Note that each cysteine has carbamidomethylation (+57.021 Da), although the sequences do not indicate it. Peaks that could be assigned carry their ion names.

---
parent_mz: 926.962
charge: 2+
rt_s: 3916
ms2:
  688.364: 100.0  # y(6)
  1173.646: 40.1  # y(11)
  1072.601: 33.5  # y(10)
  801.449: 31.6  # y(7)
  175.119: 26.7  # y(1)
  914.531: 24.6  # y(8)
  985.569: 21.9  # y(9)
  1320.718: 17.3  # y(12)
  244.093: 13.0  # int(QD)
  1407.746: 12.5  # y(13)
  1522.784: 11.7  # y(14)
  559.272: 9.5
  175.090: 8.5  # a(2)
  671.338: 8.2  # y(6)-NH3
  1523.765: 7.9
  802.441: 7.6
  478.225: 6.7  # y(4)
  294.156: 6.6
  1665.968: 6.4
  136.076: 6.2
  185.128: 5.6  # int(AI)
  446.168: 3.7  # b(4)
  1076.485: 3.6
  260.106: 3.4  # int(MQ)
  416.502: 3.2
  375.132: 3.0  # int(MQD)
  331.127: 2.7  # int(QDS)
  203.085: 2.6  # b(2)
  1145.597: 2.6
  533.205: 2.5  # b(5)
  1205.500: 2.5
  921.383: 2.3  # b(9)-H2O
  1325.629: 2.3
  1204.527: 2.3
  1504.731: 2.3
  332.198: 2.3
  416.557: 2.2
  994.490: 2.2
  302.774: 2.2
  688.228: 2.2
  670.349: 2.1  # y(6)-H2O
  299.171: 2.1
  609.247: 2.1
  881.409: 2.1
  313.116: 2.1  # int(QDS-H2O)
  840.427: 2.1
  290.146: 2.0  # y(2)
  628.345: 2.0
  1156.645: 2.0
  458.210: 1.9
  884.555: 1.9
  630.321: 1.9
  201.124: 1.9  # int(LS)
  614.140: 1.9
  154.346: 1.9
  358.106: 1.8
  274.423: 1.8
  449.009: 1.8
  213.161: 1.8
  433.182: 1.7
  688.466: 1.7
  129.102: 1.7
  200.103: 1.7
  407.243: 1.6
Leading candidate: AMQDSFTSAIIPLSTDR
Reliability: 0.99
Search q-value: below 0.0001; Species: Drosophila melanogaster

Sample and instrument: Biological source: Drosophila melanogaster. The digesting enzyme was trypsin. Spectra were acquired by HCD fragmentation; the instrument was Q Exactive HF.